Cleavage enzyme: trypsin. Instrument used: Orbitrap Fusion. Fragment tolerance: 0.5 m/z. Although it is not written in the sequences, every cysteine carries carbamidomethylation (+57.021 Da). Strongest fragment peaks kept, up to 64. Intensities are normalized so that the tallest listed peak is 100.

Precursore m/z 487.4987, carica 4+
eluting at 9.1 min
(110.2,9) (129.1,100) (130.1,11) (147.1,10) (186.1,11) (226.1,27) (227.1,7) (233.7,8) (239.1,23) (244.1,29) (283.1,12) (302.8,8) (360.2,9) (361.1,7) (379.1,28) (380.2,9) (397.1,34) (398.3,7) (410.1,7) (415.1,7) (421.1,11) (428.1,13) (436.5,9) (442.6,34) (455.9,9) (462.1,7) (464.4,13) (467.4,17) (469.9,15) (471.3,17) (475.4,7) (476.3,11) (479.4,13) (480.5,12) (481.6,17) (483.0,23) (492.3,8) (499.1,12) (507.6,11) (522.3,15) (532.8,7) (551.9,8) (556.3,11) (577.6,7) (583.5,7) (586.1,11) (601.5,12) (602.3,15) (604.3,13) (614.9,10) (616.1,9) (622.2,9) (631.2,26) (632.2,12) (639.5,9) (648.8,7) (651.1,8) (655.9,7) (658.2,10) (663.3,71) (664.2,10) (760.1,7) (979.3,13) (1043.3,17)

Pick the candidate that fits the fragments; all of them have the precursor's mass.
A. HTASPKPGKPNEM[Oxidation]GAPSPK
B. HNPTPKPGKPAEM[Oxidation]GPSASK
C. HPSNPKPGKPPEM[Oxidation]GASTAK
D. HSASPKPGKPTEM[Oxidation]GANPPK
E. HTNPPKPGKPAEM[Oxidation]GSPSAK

Answer: A
Matches (b and y ions) = 21 for A, 7 for B, 8 for C, 9 for D and 8 for E.

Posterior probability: 99%
Identified fragments:
129.1,y1-H2O
147.1,y1
244.1,y2
360.2,b7²⁺
379.1,b4-H2O
380.2,b4-H2O M+1
397.1,b4
398.3,b4 M+1
428.1,y4
442.6,y13³⁺
483.0,precursor-H2O⁴⁺
492.3,b10-H2O²⁺
499.1,y5
522.3,y10²⁺
556.3,y6
586.1,y11²⁺
604.3,b6-H2O or y18³⁺
614.9,y12²⁺
622.2,b6
663.3,y13²⁺
760.1,b15²⁺
1043.3,y10